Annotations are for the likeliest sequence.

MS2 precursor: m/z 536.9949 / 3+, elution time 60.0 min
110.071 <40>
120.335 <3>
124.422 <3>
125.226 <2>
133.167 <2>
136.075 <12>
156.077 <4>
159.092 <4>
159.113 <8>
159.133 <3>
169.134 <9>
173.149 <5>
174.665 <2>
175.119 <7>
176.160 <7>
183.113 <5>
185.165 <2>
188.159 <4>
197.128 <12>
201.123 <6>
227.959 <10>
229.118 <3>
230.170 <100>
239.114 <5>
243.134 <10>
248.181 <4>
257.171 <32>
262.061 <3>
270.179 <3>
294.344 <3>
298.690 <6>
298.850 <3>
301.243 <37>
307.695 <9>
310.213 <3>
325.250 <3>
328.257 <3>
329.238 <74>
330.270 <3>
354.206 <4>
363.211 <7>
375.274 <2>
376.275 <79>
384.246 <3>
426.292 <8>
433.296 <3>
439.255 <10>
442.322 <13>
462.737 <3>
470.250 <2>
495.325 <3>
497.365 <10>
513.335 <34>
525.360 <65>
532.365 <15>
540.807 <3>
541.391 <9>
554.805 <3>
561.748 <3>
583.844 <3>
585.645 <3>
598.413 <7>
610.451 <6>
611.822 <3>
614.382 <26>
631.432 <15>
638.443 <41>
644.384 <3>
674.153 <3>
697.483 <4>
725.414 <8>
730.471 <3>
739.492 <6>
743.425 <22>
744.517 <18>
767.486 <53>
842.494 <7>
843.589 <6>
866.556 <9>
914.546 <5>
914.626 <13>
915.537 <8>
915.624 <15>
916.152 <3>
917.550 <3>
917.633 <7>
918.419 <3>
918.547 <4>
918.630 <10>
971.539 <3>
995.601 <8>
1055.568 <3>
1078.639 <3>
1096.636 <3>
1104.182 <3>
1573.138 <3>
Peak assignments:
376.275 → y1
513.335 → y2
257.171 → y2++
614.382 → y3
307.695 → y3++
743.425 → y4
842.494 → y5
971.539 → y6
329.238 → b1
426.292 → b2
525.360 → b3
638.443 → b4
767.486 → b5
866.556 → b6
995.601 → b7
1096.636 → b8
495.325 → y2-H2O
298.690 → y3-H2O++
725.414 → y4-H2O
363.211 → y4-H2O++
1078.639 → b8-H2O
301.243 → a1
497.365 → a3
610.451 → a4
739.492 → a5
169.134 → internal PV-CO
197.128 → internal PV
201.123 → internal EV-CO
229.118 → internal EV
239.114 → internal TH
243.134 → internal IE
310.213 → internal PVI
439.255 → internal PVIE
110.071 → imm. H
230.170 → cleaved tag
Suggested sequence: (tmt)-VPVIEVETHK(tmt)
Probability: 0.99
Modified residues: a TMT 6/10/11-plex tag on the N-terminus and a TMT 6/10/11-plex tag on K10 | Elemental formula: C68[13C]8H127N15[15N]2O20 | Error: -1.5 ppm | Share of listed intensity explained: 71% | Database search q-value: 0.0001 | Taxon: Drosophila melanogaster

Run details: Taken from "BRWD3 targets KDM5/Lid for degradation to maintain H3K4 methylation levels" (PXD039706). Origin (species): Drosophila melanogaster. Recorded for this sample: material: embryos; time: 18-24 h after egg laying; extract: anti-HA immunoprecipitation; mixed conditions: BRWD3-HA IP and Oregon-R control IP, 3 replicates each. The sample was digested using trypsin. Instrument: Orbitrap Fusion, HCD.